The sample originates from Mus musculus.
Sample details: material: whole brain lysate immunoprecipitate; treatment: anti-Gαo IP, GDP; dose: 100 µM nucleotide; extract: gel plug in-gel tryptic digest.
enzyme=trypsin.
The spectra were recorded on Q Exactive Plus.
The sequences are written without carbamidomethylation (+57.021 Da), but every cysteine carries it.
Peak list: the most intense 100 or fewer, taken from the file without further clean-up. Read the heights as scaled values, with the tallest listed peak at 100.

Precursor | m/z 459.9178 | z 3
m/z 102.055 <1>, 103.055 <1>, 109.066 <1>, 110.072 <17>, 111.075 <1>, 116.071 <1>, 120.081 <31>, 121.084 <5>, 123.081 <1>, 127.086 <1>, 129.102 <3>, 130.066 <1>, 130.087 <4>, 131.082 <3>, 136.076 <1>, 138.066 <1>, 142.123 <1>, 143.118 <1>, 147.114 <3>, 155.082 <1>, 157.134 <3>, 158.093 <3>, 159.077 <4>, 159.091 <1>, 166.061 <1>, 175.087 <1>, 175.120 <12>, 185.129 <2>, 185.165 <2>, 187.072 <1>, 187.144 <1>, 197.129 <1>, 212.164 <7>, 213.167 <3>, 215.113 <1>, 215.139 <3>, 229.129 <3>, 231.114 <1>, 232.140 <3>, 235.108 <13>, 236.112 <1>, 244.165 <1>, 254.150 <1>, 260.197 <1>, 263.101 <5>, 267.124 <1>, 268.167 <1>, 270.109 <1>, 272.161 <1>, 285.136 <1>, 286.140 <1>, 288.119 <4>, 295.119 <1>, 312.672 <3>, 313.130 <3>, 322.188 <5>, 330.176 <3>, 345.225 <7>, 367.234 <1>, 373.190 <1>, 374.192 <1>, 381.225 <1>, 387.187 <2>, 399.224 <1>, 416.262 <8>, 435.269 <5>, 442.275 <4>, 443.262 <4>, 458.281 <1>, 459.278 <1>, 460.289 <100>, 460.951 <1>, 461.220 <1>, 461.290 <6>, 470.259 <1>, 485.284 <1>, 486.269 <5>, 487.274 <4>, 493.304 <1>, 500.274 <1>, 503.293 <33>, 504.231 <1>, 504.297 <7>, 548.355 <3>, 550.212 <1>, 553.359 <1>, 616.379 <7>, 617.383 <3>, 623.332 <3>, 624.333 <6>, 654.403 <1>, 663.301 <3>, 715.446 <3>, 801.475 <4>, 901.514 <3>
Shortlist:
1. DFITGEVISALGR (confidence 0.99)
PTMs: none
Chemical formula: C61H100N16O20
Theoretical neutral mass: 1376.7300 Da
Mass error: +1.2 ppm
Backbone bonds with an ion: 9 of 12
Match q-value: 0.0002
Species: Mus musculus
Measured neutral mass: 1376.732 Da
Order not fixed by the main ion series: D1-F2, I3-T4, G5-E6
Matched peaks:
175.120 y1+
232.140 y2+
345.225 y3+
416.262 y4+
503.293 y5+
616.379 y6+
715.446 y7+
901.514 y9+
263.101 b2+
663.301 b6+
158.093 y1-NH3+
215.113 y2-NH3+
485.284 y5-H2O+
486.269 y5-NH3+
235.108 a2+
131.082 internal TG-CO
157.134 internal AL-CO
159.077 internal TG
185.129 internal AL
187.072 internal GE
187.144 internal IT-CO
197.129 internal IT-H2O
215.139 internal IT
254.150 internal ITG-H2O
270.109 internal TGE-H2O
272.161 internal ITG
286.140 internal GEV
288.119 internal TGE
387.187 internal TGEV
399.224 internal GEVI
102.055 E immonium
120.081 F immonium
121.084 F immonium isotope
236.112 a2+ isotope
504.297 y5+ isotope
617.383 y6+ isotope